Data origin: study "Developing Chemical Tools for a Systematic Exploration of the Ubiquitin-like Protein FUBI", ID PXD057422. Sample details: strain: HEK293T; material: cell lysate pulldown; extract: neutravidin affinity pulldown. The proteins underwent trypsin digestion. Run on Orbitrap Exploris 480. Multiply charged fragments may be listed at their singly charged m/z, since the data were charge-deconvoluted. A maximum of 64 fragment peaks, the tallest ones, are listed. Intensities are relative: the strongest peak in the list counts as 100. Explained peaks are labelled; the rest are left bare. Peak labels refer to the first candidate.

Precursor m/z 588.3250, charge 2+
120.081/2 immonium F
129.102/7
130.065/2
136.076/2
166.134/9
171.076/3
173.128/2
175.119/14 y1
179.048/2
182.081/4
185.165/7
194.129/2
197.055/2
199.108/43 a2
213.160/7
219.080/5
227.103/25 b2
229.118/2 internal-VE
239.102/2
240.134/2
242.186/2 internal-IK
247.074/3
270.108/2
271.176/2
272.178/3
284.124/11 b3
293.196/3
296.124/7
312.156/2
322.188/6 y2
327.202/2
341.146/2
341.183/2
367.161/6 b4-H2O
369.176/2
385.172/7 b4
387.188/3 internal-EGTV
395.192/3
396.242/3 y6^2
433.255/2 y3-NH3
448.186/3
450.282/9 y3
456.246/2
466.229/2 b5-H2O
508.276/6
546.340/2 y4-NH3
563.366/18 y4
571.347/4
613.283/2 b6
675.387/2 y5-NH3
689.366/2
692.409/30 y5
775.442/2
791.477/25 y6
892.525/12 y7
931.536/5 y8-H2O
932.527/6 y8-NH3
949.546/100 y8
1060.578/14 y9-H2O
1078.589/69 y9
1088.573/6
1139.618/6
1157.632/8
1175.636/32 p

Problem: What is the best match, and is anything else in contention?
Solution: PEGTVEIKFR
Certainty: 99%

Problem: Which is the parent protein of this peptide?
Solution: Acetyl-CoA carboxylase 1 (ACACA, Q13085), residues 2120 to 2129 (other genes whose proteins hold it: 1).

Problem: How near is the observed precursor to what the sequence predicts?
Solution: The error is +0.7 ppm, given a calculated m/z of 588.3246.

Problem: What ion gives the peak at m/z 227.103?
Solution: m/z 227.103: b2, the first 2 residues (PE), charge 1+.